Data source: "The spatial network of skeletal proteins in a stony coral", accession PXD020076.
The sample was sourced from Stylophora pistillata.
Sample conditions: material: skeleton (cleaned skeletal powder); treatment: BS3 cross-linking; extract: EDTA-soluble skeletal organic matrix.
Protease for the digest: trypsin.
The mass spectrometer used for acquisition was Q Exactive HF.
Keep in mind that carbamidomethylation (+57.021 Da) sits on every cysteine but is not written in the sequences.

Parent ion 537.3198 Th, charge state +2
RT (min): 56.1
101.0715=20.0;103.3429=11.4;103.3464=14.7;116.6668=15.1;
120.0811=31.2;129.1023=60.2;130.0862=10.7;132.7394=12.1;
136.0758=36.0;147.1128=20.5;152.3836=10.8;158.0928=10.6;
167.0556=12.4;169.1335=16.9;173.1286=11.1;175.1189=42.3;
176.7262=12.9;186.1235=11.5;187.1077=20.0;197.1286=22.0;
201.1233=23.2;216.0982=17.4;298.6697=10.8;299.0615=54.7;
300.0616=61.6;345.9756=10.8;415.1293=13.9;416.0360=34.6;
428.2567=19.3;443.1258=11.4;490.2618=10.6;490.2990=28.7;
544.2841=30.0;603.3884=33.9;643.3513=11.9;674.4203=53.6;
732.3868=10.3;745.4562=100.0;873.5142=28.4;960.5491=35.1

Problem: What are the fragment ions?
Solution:
745.46 y7
674.42 y6
175.12 y1
960.55 y9
603.39 y5
490.30 y4
873.51 y8
201.12 b2
101.07 imm Q
428.26 y8-H2O++
173.13 a2
158.09 y1-NH3

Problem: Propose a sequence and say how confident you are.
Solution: ISQAALTTLR (confidence 0.99)